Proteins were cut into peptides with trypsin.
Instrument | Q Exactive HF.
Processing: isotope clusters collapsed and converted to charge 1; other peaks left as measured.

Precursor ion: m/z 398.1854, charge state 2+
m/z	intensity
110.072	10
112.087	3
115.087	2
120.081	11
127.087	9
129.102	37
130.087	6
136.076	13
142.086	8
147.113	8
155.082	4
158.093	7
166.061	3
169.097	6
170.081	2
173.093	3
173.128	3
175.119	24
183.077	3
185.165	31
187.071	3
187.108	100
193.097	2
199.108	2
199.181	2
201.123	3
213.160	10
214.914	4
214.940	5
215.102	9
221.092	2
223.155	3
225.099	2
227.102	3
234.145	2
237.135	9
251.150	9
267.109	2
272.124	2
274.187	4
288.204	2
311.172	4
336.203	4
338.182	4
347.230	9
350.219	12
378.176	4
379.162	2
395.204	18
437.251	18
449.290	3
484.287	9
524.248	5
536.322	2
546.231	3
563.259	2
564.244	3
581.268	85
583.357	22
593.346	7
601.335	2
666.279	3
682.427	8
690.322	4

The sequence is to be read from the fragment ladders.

Neutral precursor mass: 794.356 Da, from m/z 398.1854 at charge 2+.

The y series is read from the C-terminus and starts from water plus a proton (19.018):
y1 175.119: +156.101 = R
y2 338.182: +163.063 = Y
y3 395.204: +57.022 = G
y4 524.248: +129.044 = E
y5 581.268: +57.020 = G
Whole peptide (MH+) minus the last y ion: 214.10 = a gap consistent with D + V

b ladder from the N-terminus, baseline proton = 1.007:
b2 215.102: +214.095 = a gap consistent with D + V
b3 272.124: +57.022 = G

These steps get as far as <gap 214.095>GEGYR, leaving the gaps open.

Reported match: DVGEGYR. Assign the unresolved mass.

- DV: calculated 214.095, observed 214.095
Total: 794.356 Da calculated, 794.356 Da from the precursor.

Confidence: almost certain
Identified fragments:
175.119  y1
338.182  y2
395.204  y3
524.248  y4
581.268  y5
215.102  b2
272.124  b3
158.093  y1-NH3
378.176  y3-NH3
563.259  y5-H2O
564.244  y5-NH3
187.108  a2
187.071  internal GE
193.097  internal GY-CO
221.092  internal GY
112.087  imm(R-NH3)
136.076  imm(Y)